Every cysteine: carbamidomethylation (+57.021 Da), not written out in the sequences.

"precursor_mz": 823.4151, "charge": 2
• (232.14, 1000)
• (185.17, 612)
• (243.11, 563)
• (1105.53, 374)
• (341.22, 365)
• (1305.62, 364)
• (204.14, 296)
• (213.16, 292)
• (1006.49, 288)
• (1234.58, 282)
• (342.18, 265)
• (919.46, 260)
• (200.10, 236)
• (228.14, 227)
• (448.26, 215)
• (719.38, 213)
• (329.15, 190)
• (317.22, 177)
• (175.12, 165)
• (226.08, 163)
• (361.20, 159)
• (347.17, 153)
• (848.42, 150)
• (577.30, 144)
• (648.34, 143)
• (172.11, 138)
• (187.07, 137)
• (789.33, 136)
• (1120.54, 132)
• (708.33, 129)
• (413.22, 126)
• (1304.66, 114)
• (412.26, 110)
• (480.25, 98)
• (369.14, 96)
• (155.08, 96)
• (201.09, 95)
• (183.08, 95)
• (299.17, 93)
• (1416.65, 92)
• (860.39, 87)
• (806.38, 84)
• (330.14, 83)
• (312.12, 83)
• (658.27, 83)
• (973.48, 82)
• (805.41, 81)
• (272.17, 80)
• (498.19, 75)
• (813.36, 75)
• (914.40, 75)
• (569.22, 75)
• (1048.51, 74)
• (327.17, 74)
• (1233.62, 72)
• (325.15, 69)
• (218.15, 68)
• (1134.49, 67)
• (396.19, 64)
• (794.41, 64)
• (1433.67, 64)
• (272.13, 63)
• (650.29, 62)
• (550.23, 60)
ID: IVQAEGEAEAAEMLGK
Match confidence: 0.99
Calculated mass: 1644.8029 Da
Precursor mass error: +7.7 ppm
Bonds covered: 13 of 15
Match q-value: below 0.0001
Protein: Prohibitin (693108, Q2F5N1)
Protein positions: 226-241
Organism: Bombyx mori
Measured neutral mass: 1644.816 Da
Residues whose order the peaks leave open: I1-V2, G15-K16
Peak annotations:
- int(QA-CO), 172.11
- int(AE-H2O), 183.08
- a2+, 185.17
- int(EG), 187.07
- int(QA), 200.10
- int(AE), 201.09
- y2+, 204.14
- b2+, 213.16
- int(VQ), 228.14
- int(AEA), 272.13
- int(VQA), 299.17
- y3+, 317.22
- int(QAE), 329.15
- b3+, 341.22
- b4+, 412.26
- y4+, 448.26
- y5+, 577.30
- y6+, 648.34
- y14-H2O++, 708.33
- y7+, 719.38
- y8+, 848.42
- y9+, 919.46
- y10+, 1048.51
- y11+, 1105.53
- y12+, 1234.58
- y13+, 1305.62
- y14-NH3+, 1416.65
- y14+, 1433.67

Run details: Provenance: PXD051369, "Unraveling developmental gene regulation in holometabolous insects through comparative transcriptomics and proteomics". Origin (species): Bombyx mori. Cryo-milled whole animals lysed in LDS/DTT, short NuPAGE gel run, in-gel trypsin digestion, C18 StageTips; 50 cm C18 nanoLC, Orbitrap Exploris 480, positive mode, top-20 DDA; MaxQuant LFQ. Experimental condition: material: whole animal; time: egg, freshly laid (white); stage: egg. Protease used: trypsin. The spectra come from Orbitrap Exploris 480, and fragmentation was by HCD.